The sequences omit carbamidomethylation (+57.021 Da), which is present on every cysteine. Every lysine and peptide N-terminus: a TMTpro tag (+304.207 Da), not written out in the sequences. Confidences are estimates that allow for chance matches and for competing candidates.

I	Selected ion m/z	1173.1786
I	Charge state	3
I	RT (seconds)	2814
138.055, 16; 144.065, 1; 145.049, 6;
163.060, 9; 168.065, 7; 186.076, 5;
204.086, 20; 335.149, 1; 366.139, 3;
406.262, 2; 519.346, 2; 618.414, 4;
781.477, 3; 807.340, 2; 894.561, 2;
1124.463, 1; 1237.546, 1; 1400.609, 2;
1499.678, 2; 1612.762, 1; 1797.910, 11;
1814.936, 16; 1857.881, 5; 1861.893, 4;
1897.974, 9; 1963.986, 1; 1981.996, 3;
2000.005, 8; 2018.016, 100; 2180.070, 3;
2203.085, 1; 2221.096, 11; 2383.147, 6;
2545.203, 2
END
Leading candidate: TIVYLN[Glycan:HexNAc2Hex8]GSAQECR (confidence 0.90)
PTMs: an N-glycan of composition HexNAc2Hex8 on N6
Formula: C135[13C]7H234N22[15N]2O75S
Monoisotopic mass: 3516.5131 Da
Matched intensity: 75%
Cleavages seen: 7 of 12
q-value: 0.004
Taxon: Rattus norvegicus
Peak labels:
335.149  y2
807.340  y7
406.262  b1
519.346  b2
618.414  b3
781.477  b4
894.561  b5
138.055  HexNAc fragment
144.065  HexNAc fragment
168.065  HexNAc-2H2O
186.076  HexNAc-H2O
204.086  HexNAc
366.139  HexHexNAc
1814.936  Y0
2018.016  Y1
2221.096  Y2
2383.147  Y3
2545.203  Y4

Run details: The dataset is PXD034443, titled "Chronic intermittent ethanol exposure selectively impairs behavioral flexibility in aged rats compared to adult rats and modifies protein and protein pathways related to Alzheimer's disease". Species sampled: Rattus norvegicus. Conditions of this sample: material: hippocampus; time: aged (70 weeks old at start); tmt mix: ethanol gavage and water gavage rats; fraction: 24. Digested with trypsin. Instrument: Q Exactive HF.